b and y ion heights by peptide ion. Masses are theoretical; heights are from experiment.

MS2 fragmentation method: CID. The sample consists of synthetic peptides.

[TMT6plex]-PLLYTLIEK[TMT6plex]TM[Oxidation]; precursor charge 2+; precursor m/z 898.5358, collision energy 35
440.307 <2> (b2)
553.391 <5> (b3)
624.359 <3> (y3)
716.454 <3> (b4)
753.401 <1> (y4)
765.489 <7> (b9²⁺)
816.013 <10> (b10²⁺)
817.502 <4> (b5)
866.485 <100> (y5)
930.586 <2> (b6)
1043.670 <2> (b7)
1080.617 <2> (y7)
1172.713 <2> (b8)
1243.681 <2> (y8)

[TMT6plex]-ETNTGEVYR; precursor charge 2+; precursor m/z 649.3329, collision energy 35
338.182 <5> (y2)
359.213 <21> (b1)
437.251 <46> (y3)
460.260 <7> (b2)
566.293 <2> (y4)
574.303 <14> (b3)
623.315 <10> (y5)
675.351 <12> (b4)
724.362 <11> (y6)
732.373 <14> (b5)
838.405 <14> (y7)
861.415 <100> (b6)
939.453 <42> (y8)
960.484 <57> (b7)
1123.547 <26> (b8)

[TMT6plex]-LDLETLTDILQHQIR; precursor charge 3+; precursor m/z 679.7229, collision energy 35
277.164 <8> (y4²⁺)
288.203 <11> (y2)
341.193 <2> (y5²⁺)
343.254 <3> (b1)
397.735 <18> (y6²⁺)
416.262 <29> (y3)
454.277 <23> (y7²⁺)
458.281 <36> (b2)
511.791 <8> (y8²⁺)
553.320 <100> (y4)
562.315 <15> (y9²⁺)
571.365 <13> (b3)
618.857 <7> (y10²⁺)
669.380 <9> (y11²⁺)
681.379 <3> (y5)
700.408 <43> (b4)
733.902 <2> (y12²⁺)
790.444 <8> (y13²⁺)
794.463 <84> (y6)
801.456 <54> (b5)
811.454 <19> (b12²⁺)
847.957 <4> (y14²⁺)
875.483 <43> (b13²⁺)
907.547 <18> (y7)
914.540 <22> (b6)
932.025 <40> (b14²⁺)
1015.587 <9> (b7)
1022.574 <25> (y8)
1123.622 <21> (y9)
1130.614 <64> (b8)
1236.706 <1> (y10)
1243.698 <14> (b9)
1356.782 <7> (b10)
1484.841 <7> (b11)

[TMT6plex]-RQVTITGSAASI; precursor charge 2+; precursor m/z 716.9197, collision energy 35
219.134 <3> (y2)
386.271 <4> (b1)
464.793 <8> (b6²⁺)
493.303 <13> (b7²⁺)
505.262 <1> (y6)
514.330 <5> (b2)
536.819 <38> (b8²⁺)
572.338 <74> (b9²⁺)
606.309 <4> (y7)
607.856 <100> (b10²⁺)
613.398 <9> (b3)
651.372 <69> (b11²⁺)
827.530 <18> (b5)
928.578 <8> (b6)
985.599 <5> (b7)
1072.631 <6> (b8)
1143.668 <10> (b9)
1214.705 <11> (b10)
1301.737 <1> (b11)